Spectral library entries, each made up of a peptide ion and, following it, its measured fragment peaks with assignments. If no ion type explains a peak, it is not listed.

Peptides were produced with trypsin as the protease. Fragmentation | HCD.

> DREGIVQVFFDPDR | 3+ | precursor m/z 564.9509
BEGIN PEAKS
mz: 101.071 intensity: 21 annotation: Q immonium
mz: 102.055 intensity: 3 annotation: E immonium
mz: 120.081 intensity: 66 annotation: F immonium
mz: 158.093 intensity: 2 annotation: y1-NH3
mz: 175.119 intensity: 32 annotation: y1
mz: 194.103 intensity: 1 annotation: y3(2+)
mz: 200.140 intensity: 6 annotation: int(VQ-CO)
mz: 213.087 intensity: 2 annotation: int(DP)
mz: 219.149 intensity: 4 annotation: int(VF-CO)
mz: 228.135 intensity: 8 annotation: int(VQ)
mz: 235.107 intensity: 1 annotation: int(FD-CO)
mz: 247.144 intensity: 2 annotation: int(VF)
mz: 255.108 intensity: 2 annotation: b2-NH3
mz: 263.103 intensity: 2 annotation: int(FD)
mz: 267.149 intensity: 7 annotation: int(FF-CO)
mz: 272.133 intensity: 1 annotation: b2
mz: 273.120 intensity: 2 annotation: y2-NH3
mz: 295.143 intensity: 2 annotation: int(FF)
mz: 327.168 intensity: 1 annotation: b6-NH3(2+)
mz: 335.680 intensity: 3 annotation: b6(2+)
mz: 370.172 intensity: 11 annotation: y3-NH3
mz: 387.199 intensity: 100 annotation: y3
mz: 398.685 intensity: 2 annotation: y6(2+)
mz: 399.708 intensity: 4 annotation: b7(2+)
mz: 410.173 intensity: 2 annotation: int(FFD)
mz: 441.175 intensity: 2 annotation: b4-NH3
mz: 458.199 intensity: 8 annotation: b4
mz: 485.200 intensity: 3 annotation: y4-NH3
mz: 502.226 intensity: 15 annotation: y4
mz: 543.289 intensity: 12 annotation: a5
mz: 554.258 intensity: 2 annotation: b5-NH3
mz: 571.284 intensity: 48 annotation: b5
mz: 642.357 intensity: 13 annotation: a6
mz: 649.294 intensity: 27 annotation: y5
mz: 670.352 intensity: 36 annotation: b6
mz: 770.416 intensity: 9 annotation: a7
mz: 779.336 intensity: 1 annotation: y6-NH3
mz: 781.389 intensity: 2 annotation: b7-NH3
mz: 796.363 intensity: 37 annotation: y6
mz: 798.411 intensity: 46 annotation: b7
mz: 869.485 intensity: 18 annotation: a8
mz: 880.455 intensity: 1 annotation: b8-NH3
mz: 895.430 intensity: 16 annotation: y7
mz: 897.480 intensity: 14 annotation: b8
mz: 1005.474 intensity: 1 annotation: y8-H2O
mz: 1006.464 intensity: 3 annotation: y8-NH3
mz: 1016.549 intensity: 2 annotation: a9
mz: 1023.492 intensity: 2 annotation: y8
mz: 1044.544 intensity: 1 annotation: b9
mz: 1045.551 intensity: 1 annotation: b9+i
END PEAKS
Confidence: 0.99